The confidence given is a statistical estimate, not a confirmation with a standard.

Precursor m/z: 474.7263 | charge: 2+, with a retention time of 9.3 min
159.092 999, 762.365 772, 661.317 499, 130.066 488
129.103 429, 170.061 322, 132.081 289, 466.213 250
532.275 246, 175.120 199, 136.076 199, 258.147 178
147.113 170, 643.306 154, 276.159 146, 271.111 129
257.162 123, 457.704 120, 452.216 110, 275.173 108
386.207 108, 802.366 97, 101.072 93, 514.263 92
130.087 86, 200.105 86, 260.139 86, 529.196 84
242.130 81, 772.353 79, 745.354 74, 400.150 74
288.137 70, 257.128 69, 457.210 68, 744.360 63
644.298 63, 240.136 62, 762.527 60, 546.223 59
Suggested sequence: WTEEQQK
Est. probability: 99%
Competing matches: none
Formula: C41H61N11O15
Theoretical neutral mass: 947.4349 Da
Intensity explained: 63%
Bonds covered: 6 of 6
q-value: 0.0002
Protein match: ATP-dependent helicase/nuclease subunit A (addA, A0A1M6H9V7)
Residues: 6-12
Precursor neutral mass: 947.438 Da
Assigned peaks:
147.113  y1+
275.173  y2+
532.275  y4+
661.317  y5+
762.365  y6+
288.137  b2+
546.223  b4+
129.103  y1-H2O+
130.087  y1-NH3+
257.162  y2-H2O+
258.147  y2-NH3+
386.207  y3-NH3+
514.263  y4-H2O+
643.306  y5-H2O+
644.298  y5-NH3+
744.360  y6-H2O+
260.139  a2+
466.213  parent-NH3++
257.128  internal-QQ
101.072  imm(Q)
159.092  imm(W)

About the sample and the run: Taxon: Desulfofundulus sp. TPOSR. Sample details: strain: TPOSR (DSM 110707); genome: GCF_011393055.1; material: cells; treatment: lactate (20 mM) as electron donor; time: mid-exponential phase. Digestion: trypsin. Instrument: Orbitrap Exploris 480, HCD.